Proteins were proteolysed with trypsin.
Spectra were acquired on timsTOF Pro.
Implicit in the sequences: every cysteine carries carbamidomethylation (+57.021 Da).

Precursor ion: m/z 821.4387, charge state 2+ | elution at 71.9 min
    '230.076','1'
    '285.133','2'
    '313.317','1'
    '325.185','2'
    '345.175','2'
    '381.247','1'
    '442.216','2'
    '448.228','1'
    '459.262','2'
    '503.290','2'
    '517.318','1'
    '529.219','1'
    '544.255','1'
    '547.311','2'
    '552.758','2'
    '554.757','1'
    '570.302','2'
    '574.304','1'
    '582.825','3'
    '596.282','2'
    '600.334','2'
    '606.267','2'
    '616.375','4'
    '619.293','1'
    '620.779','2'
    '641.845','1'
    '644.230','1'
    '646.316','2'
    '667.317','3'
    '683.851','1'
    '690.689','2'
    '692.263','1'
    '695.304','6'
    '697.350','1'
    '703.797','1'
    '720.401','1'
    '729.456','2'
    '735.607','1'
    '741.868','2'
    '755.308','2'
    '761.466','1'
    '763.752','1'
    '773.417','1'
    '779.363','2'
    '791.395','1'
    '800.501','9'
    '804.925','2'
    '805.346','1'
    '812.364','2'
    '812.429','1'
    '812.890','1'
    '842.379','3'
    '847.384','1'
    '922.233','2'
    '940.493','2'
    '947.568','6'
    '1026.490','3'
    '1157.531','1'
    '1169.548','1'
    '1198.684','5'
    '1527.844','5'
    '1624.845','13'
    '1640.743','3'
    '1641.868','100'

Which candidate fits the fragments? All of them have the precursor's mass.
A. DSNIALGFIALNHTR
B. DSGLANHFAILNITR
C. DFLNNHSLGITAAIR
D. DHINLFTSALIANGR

Best fit: B

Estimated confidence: almost certain
Labelled peaks: [(503.290, "y4"), (616.375, "y5"), (729.456, "y6"), (800.501, "y7"), (947.568, "y8"), (1198.684, "y10"), (720.401, "y13++"), (695.304, "b7"), (842.379, "b8"), (1026.490, "b10"), (570.302, "b11++"), (683.851, "b13++"), (667.317, "a7"), (812.429, "parent-H2O++"), (1641.868, "parent")]